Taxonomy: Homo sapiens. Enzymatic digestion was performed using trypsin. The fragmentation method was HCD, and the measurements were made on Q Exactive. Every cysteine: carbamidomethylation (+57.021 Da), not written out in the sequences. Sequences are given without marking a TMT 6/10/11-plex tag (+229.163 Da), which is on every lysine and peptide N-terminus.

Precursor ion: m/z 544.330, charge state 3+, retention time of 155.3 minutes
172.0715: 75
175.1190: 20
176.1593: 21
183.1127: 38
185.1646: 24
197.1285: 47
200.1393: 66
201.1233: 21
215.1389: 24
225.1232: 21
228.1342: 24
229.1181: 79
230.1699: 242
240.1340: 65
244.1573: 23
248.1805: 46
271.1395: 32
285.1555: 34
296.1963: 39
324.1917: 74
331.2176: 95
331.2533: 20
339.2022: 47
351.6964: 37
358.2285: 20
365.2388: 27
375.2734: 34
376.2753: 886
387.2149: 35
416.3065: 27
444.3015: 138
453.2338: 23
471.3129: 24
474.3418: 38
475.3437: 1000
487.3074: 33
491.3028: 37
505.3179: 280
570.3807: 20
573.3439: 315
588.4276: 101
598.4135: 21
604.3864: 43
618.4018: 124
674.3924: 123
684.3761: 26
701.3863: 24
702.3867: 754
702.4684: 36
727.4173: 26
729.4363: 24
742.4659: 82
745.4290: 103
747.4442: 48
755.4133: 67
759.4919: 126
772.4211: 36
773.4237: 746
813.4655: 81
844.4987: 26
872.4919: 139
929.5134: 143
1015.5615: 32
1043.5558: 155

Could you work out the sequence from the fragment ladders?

With m/z 544.330 and charge 3+, the precursor has a neutral mass of 1629.968 Da.

From the C-terminus, the y series, with water plus one proton (19.018) as its origin:
y1 376.2753: +357.2575 = K(+229.16)
y2 475.3437: +99.0684 = V
y3 588.4276: +113.0839 = L/I
y4 702.4684: +114.0408 = N
y5 759.4919: +57.0235 = G
Taking the last y ion from MH+ leaves 871.48 = a stretch of undetermined residues

b ions in order from the N-terminus, measured from a proton (1.007):
b1 331.2176: +330.2103 = T with the terminal +229.16
b2 444.3015: +113.0839 = L/I
b3 573.3439: +129.0424 = E
b4 702.3867: +129.0428 = E
b5 773.4237: +71.0370 = A
b6 872.4919: +99.0682 = V
b7 929.5134: +57.0215 = G
b8 1043.5558: +114.0424 = N
From the final b ion to the full peptide (MH+, water subtracted): 569.41 = a stretch of undetermined residues

The matched peptide is TLEEAVGNIVK, calculated mass 1629.971 Da. The ladders do not distinguish L from I.

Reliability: 99%
Peak labels:
* 475.3437 = y2+
* 376.2753 = y1+
* 702.3867 = b4+
* 773.4237 = b5+
* 573.3439 = b3+
* 230.1699 = cleaved tag
* 1043.5558 = b8+
* 929.5134 = b7+
* 872.4919 = b6+
* 444.3015 = b2+
* 759.4919 = y5+
* 674.3924 = a4+
* 745.4290 = a5+
* 588.4276 = y3+
* 331.2176 = b1+
* 742.4659 = y5-NH3+
* 172.0715 = internal GN
* 755.4133 = b5-H2O+
* 200.1393 = internal NI-CO
* 702.4684 = y4+
* 285.1555 = internal GNI
* 1015.5615 = a8+
* 271.1395 = internal VGN
* 416.3065 = a2+
* 844.4987 = a6+
* 684.3761 = b4-H2O+
* 228.1342 = internal NI